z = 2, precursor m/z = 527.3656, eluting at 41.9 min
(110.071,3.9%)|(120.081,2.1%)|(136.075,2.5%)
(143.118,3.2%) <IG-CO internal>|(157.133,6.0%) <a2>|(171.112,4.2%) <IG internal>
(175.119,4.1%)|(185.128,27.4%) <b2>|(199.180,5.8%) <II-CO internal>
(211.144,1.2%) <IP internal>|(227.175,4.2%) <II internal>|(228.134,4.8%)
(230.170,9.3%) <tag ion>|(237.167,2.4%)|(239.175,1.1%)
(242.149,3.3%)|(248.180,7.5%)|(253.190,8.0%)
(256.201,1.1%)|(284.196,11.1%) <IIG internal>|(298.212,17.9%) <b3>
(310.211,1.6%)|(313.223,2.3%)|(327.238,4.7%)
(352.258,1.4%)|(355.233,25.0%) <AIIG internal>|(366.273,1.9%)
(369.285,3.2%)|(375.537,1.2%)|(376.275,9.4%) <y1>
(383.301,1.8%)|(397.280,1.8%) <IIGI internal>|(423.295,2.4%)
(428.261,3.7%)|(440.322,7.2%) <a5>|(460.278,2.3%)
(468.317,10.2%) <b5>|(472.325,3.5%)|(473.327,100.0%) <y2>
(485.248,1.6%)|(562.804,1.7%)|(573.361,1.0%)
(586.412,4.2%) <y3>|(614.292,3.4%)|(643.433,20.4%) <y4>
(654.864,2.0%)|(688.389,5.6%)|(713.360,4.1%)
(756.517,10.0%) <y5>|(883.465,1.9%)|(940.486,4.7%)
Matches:
#1 IAIIGIPK(tmt)	99%
Modifications: a TMT 6/10/11-plex tag on K8 | Molecular formula: C48[13C]4H93N10[15N]O11 | Theoretical neutral mass: 1052.7161 Da | Bond coverage: 6 of 7 | Observed mass: 1052.717 Da | Stretches of unproven order: I1-A2

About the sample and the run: The analysed material came from Oceanidesulfovibrio marinus. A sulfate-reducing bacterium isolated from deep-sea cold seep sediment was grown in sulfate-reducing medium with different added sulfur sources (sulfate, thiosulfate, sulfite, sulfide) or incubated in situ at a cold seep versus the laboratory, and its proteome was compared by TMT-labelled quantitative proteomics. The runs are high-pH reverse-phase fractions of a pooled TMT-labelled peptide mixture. The sample: run type: fraction series; strain: CS1; material: cells. Enzyme: trypsin. Acquisition details: instrument Q Exactive Plus, fragmentation HCD.